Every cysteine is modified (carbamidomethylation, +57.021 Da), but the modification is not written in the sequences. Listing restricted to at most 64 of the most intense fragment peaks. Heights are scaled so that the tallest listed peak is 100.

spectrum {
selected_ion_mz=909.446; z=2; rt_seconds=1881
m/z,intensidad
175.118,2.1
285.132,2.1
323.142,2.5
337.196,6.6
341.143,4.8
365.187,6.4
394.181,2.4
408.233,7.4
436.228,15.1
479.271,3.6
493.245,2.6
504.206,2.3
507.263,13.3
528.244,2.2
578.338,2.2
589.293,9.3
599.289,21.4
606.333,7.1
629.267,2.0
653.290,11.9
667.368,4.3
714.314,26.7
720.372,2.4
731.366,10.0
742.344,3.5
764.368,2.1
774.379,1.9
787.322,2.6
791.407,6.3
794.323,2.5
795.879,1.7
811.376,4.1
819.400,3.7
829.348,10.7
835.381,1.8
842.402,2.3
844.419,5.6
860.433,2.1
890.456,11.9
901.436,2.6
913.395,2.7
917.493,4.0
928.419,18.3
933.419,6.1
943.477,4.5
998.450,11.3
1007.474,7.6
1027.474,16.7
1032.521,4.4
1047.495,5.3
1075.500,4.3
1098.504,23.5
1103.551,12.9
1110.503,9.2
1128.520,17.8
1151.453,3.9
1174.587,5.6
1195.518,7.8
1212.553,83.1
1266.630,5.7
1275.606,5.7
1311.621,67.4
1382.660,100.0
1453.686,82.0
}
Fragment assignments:
y(1): 175.12
GGHA internal: 323.14
a(4): 337.20
b(4): 365.19
a(5): 408.23
b(5): 436.23
a(6): 479.27
b(6): 507.26
a(7): 578.34
y(4): 599.29
b(7): 606.33
y(5): 714.31
b(8): 720.37
b(9)-NH3: 774.38
b(9): 791.41
y(14)^2+: 795.88
y(6): 829.35
y(7): 928.42
y(8): 1027.47
y(9): 1098.50
y(10)-NH3: 1195.52
y(10): 1212.55
y(11): 1311.62
y(12): 1382.66
y(13): 1453.69
Suggested sequence: LGGHAAVNAVVDDFYNR - 0.99
Mods: none | Formula: C80H120N24O25 | Monoisotopic mass: 1816.8856 Da | Explained intensity: 72% | Backbone bonds with an ion: 12 of 16 | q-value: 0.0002 | Source protein: Group 1 truncated hemoglobin (PPAR00522_LOCUS21162, A0A7S0VKG0) | Observed mass: 1816.877 Da

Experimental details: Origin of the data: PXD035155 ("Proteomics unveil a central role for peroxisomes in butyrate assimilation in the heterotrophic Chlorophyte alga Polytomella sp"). In terms of species, the sample is from Polytomella sp. SAG 198.80. The peptides come from proteins digested with trypsin. The measurements were made on Q Exactive HF.